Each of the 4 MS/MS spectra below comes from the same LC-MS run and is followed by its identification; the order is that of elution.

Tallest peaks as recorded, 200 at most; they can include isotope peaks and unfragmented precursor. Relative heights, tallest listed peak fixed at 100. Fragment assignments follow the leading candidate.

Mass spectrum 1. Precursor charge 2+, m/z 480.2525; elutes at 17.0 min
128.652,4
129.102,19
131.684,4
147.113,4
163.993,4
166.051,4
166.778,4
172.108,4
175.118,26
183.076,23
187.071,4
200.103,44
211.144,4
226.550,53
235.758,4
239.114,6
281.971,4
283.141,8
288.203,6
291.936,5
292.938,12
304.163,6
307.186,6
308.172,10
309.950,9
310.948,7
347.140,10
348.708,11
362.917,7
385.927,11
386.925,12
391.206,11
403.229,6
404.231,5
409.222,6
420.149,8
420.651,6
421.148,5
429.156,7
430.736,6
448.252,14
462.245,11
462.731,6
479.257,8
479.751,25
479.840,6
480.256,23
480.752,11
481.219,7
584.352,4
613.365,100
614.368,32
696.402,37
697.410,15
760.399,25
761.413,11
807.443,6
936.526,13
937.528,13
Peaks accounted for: 175.118 [y1+ +R] | 304.163 [y2+ +E] | 403.229 [y3+ +V] | 613.365 [y5+ +PI] | 307.186 [y5++] | 760.399 [y6+ +M(+15.99)] | 200.103 [b2+ +AQ] | 347.140 [b3+ +M(+15.99)] | 696.402 [y6-CH4SO+] | 183.076 [b2-NH3+] | 283.141 [b3-CH4SO+] | 172.108 [a2+] | 448.252 [parent-CH4SO++] | 211.144 [PI internal] | 614.368 [y5+ iso1] | 697.410 [y6-CH4SO+ iso1]
Candidate: AQM(+15.99)PIVER [very high, 99%]
Chemical formula: C40H70N12O13S
Precursor mass error: -0.2 ppm

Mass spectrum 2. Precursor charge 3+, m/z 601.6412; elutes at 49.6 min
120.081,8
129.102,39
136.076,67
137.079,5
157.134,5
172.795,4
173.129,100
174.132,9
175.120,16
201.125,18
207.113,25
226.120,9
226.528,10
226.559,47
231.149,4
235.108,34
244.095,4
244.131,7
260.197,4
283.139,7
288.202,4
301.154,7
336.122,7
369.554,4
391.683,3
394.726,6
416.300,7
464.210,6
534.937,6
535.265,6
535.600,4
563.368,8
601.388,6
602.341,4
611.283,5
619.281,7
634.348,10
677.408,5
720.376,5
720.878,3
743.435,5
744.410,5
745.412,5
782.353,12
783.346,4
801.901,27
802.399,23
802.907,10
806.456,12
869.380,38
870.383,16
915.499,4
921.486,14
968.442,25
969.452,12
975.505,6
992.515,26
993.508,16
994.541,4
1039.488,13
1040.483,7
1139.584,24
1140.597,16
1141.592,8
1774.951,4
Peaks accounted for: 175.120 [y1+ +R] | 288.202 [y2+ +L] | 416.300 [y3+ +K] | 563.368 [y4+ +F] | 677.408 [y5+ +N] | 806.456 [y6+ +E] | 921.486 [y7+ +D] | 992.515 [y8+ +A] | 1139.584 [y9+ +F] | 634.348 [y10++ +K] | 720.376 [y12++ +GD] | 801.901 [y13++ +Y] | 534.937 [y13+++] | 201.125 [b2+ +SI] | 394.726 [y6-H2O++] | 975.505 [y8-NH3+] | 173.129 [a2+] | 244.095 [EN internal] | 244.131 [DK internal] | 301.154 [GDK internal] | 336.122 [YGD internal] | 120.081 [immonium F] | 136.076 [immonium Y] | 137.079 [immonium Y iso1] | 174.132 [a2+ iso1] | 720.878 [y12++ iso1] | 802.399 [y13++ iso1] | 802.907 [y13++ iso2] | 1140.597 [y9+ iso1] | 1141.592 [y9+ iso2]
Candidate: SIYGDKFADENFKLR [very high, 99%]
Chemical formula: C82H123N21O25
Precursor mass error: +1.0 ppm
Probable second peptide in the scan: YAVSYWEER (2+), giving 235.108 [b2+] | 619.281 [y4+] | 782.353 [y5+] | 869.380 [y6+] | 1039.488 [y8+]

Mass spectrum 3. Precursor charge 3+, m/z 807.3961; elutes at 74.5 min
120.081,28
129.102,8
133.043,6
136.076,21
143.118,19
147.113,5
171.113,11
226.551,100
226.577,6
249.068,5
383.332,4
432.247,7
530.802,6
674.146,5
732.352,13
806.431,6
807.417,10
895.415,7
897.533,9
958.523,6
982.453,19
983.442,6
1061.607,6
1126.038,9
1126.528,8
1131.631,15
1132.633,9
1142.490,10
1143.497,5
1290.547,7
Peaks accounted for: 147.113 [y1+ +K] | 432.247 [y4+ +GVE] | 732.352 [y7+ +GQD] | 895.415 [y8+ +Y] | 982.453 [y9+ +S] | 1142.490 [y10+ +C(+57.02)] | 171.113 [b2+ +AV] | 897.533 [b9+] | 530.802 [b10++ +Y] | 1131.631 [b11+ +A] | 129.102 [y1-H2O+] | 143.118 [a2+] | 120.081 [immonium F] | 133.043 [immonium C(cam)] | 136.076 [immonium Y] | 1132.633 [b11+ iso1] | 1143.497 [y10+ iso1]
Candidate: AVGVGRPFLYAFC(+57.02)SYGQDGVEK [high, 90%]
Chemical formula: C110H162N28O32S
Precursor mass error: +1.4 ppm

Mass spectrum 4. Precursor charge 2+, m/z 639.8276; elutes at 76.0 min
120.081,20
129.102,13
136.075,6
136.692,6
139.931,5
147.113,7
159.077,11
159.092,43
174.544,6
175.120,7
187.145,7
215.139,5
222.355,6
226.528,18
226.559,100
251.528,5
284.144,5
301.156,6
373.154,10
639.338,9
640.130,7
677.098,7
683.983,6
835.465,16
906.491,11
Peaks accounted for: 147.113 [y1+ +K] | 835.465 [y8+] | 906.491 [y9+ +A] | 373.154 [b3+ +DAW] | 129.102 [y1-H2O+] | 159.077 [a2+] | 136.075 [immonium Y] | 159.092 [immonium W]
Candidate: DAWAAAYAQLAK [high, 90%]
Chemical formula: C59H87N15O17
Precursor mass error: +0.2 ppm

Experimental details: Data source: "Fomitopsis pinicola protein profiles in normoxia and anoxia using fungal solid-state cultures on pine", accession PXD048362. The analysed material came from Fomitopsis pinicola. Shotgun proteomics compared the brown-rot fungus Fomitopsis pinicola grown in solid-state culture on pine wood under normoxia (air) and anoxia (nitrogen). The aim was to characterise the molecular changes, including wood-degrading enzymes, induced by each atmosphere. Proteins run briefly into SDS-PAGE, excised as a single band, trypsin digested; peptides analysed by LC-MS/MS on an Orbitrap (Q-Exactive HF / Exploris 480). Cleavage enzyme: trypsin. For these measurements the instrument was Orbitrap Exploris 480.